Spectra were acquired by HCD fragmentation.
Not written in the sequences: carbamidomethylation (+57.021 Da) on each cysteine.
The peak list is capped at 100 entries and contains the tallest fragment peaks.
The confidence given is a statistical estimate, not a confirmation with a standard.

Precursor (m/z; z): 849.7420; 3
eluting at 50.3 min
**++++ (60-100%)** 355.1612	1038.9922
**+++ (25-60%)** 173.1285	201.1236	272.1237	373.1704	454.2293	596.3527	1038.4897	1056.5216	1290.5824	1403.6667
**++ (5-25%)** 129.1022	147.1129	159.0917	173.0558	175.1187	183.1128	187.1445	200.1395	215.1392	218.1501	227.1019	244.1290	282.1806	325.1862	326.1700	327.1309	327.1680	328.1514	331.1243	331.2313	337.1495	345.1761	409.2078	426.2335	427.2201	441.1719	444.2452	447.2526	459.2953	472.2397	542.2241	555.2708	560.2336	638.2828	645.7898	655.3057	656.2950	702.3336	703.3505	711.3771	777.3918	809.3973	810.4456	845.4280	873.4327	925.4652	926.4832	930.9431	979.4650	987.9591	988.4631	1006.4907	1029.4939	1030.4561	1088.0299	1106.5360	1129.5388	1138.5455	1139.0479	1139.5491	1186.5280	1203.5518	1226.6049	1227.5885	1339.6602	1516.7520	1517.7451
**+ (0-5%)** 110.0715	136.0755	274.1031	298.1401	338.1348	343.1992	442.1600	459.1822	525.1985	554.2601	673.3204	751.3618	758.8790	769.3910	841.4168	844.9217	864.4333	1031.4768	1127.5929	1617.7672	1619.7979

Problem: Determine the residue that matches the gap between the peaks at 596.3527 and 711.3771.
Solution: The residue matching the gap of 115.0244 is aspartate (D), residue mass 115.0269.

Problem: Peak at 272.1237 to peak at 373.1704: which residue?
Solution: The interval measures 101.0467 and matches threonine (T), residue mass 101.0477.

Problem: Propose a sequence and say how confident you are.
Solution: GDVTVTNDGATILSM(ox)MDVDHQIAK - probable, 95%

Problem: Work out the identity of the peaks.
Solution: 355.1612 is b4-18, 1038.9922 is y19(2+)+i, 373.1704 is b4, 1038.4897 is y19(2+), 1290.5824 is y11, 454.2293 is b5-18, 1403.6667 is y12, 201.1236 is y2-17, 272.1237 is b3, 596.3527 is y5, 1056.5216 is y9, 1139.5491 is y10-64, 988.4631 is y18(2+)+i, 1006.4907 is y19-64(2+), 873.4327 is y16(2+), 925.4652 is y8, 218.1501 is y2, 711.3771 is y6, 810.4456 is y7, 1088.0299 is y20(2+), 147.1129 is y1, 987.9591 is y18(2+), 1339.6602 is y12-64, 930.9431 is y17(2+), 1139.0479 is y21(2+)+i, 1203.5518 is y10, 129.1022 is y1-18, 472.2397 is b5, 200.1395 is y2-18, 1029.4939 is y19-18(2+), 1517.7451 is y13+i, 1516.7520 is y13, 702.3336 is y12(2+), 809.3973 is y14(2+), 244.1290 is a3, 459.2953 is y4, 444.2452 is a5, 645.7898 is y11(2+), 187.1445 is internal TI-28, 1186.5280 is y10-17, 331.1243 is internal TND, 1138.5455 is y21(2+), 173.0558 is b2, 345.1761 is a4, 215.1392 is internal TI, 979.4650 is y18-17(2+), 331.2313 is y3, 555.2708 is b6-18, 1129.5388 is y21-18(2+), 845.4280 is y15(2+)+i, 758.8790 is y13(2+), 343.1992 is internal GATI, 864.4333 is y16-18(2+), 844.9217 is y15(2+), 110.0715 is immonium H, 1031.4768 is b11

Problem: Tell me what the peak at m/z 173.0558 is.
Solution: m/z 173.0558 is labelled b2, which refers to the first 2 residues (GD), charge 1+.

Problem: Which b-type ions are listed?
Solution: b2, b3, b4, b5 and b11.

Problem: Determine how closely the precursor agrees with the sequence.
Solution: With a calculated m/z of 849.7404, the error comes to +1.9 ppm.